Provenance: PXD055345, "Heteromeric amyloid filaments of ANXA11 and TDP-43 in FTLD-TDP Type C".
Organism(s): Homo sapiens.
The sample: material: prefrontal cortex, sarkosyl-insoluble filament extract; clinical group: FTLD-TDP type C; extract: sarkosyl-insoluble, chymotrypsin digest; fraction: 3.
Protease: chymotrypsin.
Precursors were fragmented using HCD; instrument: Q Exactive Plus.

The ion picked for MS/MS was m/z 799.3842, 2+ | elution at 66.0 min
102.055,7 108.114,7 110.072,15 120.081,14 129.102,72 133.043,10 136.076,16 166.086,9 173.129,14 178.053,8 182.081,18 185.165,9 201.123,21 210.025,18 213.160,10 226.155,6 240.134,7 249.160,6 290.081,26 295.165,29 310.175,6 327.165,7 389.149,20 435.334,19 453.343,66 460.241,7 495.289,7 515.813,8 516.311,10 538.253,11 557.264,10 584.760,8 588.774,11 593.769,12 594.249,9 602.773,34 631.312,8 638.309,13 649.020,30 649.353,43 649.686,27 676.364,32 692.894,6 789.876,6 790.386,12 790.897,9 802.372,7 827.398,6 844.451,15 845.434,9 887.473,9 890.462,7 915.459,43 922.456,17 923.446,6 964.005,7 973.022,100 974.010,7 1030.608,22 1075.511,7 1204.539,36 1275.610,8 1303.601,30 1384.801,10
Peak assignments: 182.081 [y1], 295.165 [y2], 631.312 [b6], 802.372 [b8], 915.459 [b9], 1075.511 [b10], 538.253 [b10^2], 1204.539 [b11], 602.773 [b11^2], 1303.601 [b12], 593.769 [b11-18^2], 594.249 [b11-17^2], 887.473 [a9], 1275.610 [a12], 790.386 [prec-18^2], 389.149 [int C(+57.02)EV], 102.055 [immonium E], 133.043 [immonium C(cam)], 136.076 [immonium Y]
Hits: {"ASSTQRNGIC(+57.02)EVLY": "very strong"}
Formula: C66H108N20O24S | Monoisotopic mass: 1596.7566 Da | Matched intensity: 30% | Bonds covered: 7 of 13 | From protein: AP-3 complex subunit delta-1 (AP3D1, O14617) | Residues: 470-483 | Protein's organism: Homo sapiens | Precursor neutral mass: 1596.754 Da | Order taken from the database: A1-R6, N7-G8